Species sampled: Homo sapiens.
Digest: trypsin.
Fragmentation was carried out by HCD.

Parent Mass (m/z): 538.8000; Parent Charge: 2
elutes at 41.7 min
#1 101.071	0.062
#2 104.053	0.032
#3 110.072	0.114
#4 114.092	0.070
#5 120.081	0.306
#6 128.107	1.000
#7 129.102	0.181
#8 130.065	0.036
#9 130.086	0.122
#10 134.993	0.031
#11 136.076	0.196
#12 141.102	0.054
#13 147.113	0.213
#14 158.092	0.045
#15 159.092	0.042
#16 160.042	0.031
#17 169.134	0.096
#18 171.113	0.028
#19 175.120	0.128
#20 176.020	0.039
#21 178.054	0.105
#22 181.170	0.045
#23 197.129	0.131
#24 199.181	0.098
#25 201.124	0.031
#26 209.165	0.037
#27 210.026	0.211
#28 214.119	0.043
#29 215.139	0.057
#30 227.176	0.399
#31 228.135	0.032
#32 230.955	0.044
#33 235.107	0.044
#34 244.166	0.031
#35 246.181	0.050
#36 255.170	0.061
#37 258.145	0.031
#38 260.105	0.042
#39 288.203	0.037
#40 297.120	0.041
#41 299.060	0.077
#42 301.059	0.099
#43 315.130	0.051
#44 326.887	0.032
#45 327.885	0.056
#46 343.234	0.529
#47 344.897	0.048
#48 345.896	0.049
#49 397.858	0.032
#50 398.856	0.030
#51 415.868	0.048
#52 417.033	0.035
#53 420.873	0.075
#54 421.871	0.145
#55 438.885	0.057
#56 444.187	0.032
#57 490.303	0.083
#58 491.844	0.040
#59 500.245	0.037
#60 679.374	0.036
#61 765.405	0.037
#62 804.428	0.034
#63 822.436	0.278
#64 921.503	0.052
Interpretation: [Acetyl]-IVGSTSFPVK
Confidence in the match: fairly high
Also possible: -
Mods: acetylation on the N-terminus
Elemental formula: C50H81N11O15
Theoretical neutral mass: 1075.5914 Da
Precursor mass error: -5.5 ppm
Bonds covered: 6 of 9
Source protein: Zona pellucida-binding protein 1 (ZPBP, Q9BS86)
Peak identities: a1+ (128.107); y3+ (343.234); a2+ (227.176); imm. F (120.081); y8+ (822.436); y1+ (147.113); y1-H2O+ (129.102); PV internal (197.129); y1-NH3+ (130.086); PV-CO internal (169.134); y4+ (490.303); b2+ (255.170); y9+ (921.503); y2+ (246.181); SF internal (235.107); y8-H2O+ (804.428)